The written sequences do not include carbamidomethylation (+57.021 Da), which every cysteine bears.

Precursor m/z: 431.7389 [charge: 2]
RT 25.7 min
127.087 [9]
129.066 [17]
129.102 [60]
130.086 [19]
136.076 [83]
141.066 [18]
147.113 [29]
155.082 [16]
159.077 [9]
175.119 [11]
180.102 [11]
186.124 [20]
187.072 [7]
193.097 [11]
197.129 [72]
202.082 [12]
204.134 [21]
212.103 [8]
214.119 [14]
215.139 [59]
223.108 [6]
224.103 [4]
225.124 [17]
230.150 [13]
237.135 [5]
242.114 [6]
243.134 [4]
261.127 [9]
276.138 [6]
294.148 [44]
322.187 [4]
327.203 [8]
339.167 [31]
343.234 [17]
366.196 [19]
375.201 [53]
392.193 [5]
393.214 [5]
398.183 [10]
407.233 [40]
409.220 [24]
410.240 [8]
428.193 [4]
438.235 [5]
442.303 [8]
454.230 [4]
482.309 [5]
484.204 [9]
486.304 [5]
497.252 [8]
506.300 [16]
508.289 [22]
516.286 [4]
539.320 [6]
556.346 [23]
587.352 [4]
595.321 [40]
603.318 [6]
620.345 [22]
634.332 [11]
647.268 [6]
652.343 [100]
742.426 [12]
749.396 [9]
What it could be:
1) EINVIM(+15.99)K 99%
Elemental formula: C37H67N9O12S
Precursor error: +0.3 ppm
Cleavages seen: 5 of 6
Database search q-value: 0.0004
Neutral mass: 861.463 Da
Stretches of unproven order: E1-I2
Ions assigned: y1-H2O = 129.102; a2 = 215.139; y2 = 294.148; y3 = 407.233; b3-H2O = 339.167; y1 = 147.113; y5-CH4SO = 556.346; y5 = 620.345; y1-NH3 = 130.086; b2-H2O = 225.124; y3-CH4SO = 343.234; y4 = 506.300; y2-CH4SO = 230.150; int INV = 327.203; y4-CH4SO = 442.303; y5-NH3 = 603.318; y2-H2O = 276.138; b4-H2O = 438.235; b2 = 243.134
Probable second peptide in the scan: GGPGSVSFR [z=2] - y1 = 175.119; b3 = 212.103; y2 = 322.187; y3 = 409.220; y4 = 508.289; y5 = 595.321; y6 = 652.343; y7 = 749.396

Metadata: Species listed for the study: Sulfurospirillum multivorans and Sulfurospirillum cavolei NBRC 109482. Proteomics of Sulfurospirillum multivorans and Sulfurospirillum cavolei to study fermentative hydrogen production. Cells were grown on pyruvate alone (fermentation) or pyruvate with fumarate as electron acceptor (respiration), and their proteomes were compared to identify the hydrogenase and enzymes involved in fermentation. Sample conditions: material: cells; extract: crude extract, short SDS gel cleanup. Proteins were proteolysed with trypsin. Which instrument and fragmentation? Orbitrap Fusion and HCD.